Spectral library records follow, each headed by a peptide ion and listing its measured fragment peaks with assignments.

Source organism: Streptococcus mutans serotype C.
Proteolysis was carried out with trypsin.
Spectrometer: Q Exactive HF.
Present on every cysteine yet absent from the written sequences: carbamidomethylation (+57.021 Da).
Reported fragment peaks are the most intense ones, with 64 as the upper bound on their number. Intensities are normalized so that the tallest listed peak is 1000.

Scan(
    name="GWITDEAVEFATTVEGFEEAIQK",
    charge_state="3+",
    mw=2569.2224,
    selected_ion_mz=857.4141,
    m_z=[244.108, 1050.503, 921.461, 216.992, 303.675, 216.112, 275.171, 588.333, 388.256, 258.144, 1149.571, 459.295, 717.383, 357.192, 1351.680, 201.123, 187.087, 1250.626, 300.157, 452.851, 215.139],
    y=[1000, 505, 350, 339, 316, 304, 198, 124, 122, 121, 118, 98, 84, 81, 80, 75, 74, 71, 69, 67, 64],
    label=["b2", "y9", "y8", "", "", "a2", "y2", "y5", "y3", "y2-NH3", "y10", "y4", "y6", "b3", "y12", "int TV", "", "y11", "int EAV", "", "int IT"]
)
Estimated probability: 99%

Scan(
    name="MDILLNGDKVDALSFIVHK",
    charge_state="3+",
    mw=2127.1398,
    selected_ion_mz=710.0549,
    m_z=[247.074, 360.158, 1220.672, 284.169, 1024.551, 610.844, 303.660, 201.123, 1029.571, 266.161, 730.424, 199.180, 1128.634, 383.239, 885.006, 771.914, 229.118, 828.452, 923.502, 171.112, 885.494, 147.112, 175.119, 219.080, 197.128, 227.175, 318.182, 401.286, 473.241, 1030.559, 809.459, 1335.686, 169.133, 237.134, 216.098, 156.077, 687.338, 288.202, 342.202, 215.138, 1047.490, 332.164, 201.069, 235.108, 643.396, 516.314, 302.098, 159.092, 1110.580, 814.410, 389.217, 1160.589, 187.144, 284.201, 512.775, 233.165, 775.851, 207.113, 932.457, 263.101, 228.134, 882.469, 813.406, 496.323],
    y=[1000, 930, 893, 667, 570, 539, 452, 436, 427, 408, 387, 319, 300, 292, 290, 275, 269, 266, 264, 262, 257, 252, 240, 216, 210, 210, 204, 201, 195, 195, 192, 190, 183, 182, 181, 170, 167, 165, 165, 158, 156, 155, 106, 104, 104, 103, 100, 99, 99, 98, 97, 96, 96, 93, 91, 90, 89, 88, 86, 82, 81, 81, 81, 80],
    label=["b2", "b3", "", "y2", "", "", "", "", "y9", "y2-H2O", "y6", "", "y10", "y3", "y16^2+", "y14^2+", "", "y15^2+", "", "", "", "y1", "", "a2", "", "", "", "", "b4", "", "", "", "", "", "", "", "", "", "int DIL", "", "", "a3", "", "", "y5", "", "", "", "", "", "", "", "", "", "", "", "", "", "", "", "", "", "", "y4"]
)
Estimated probability: 99%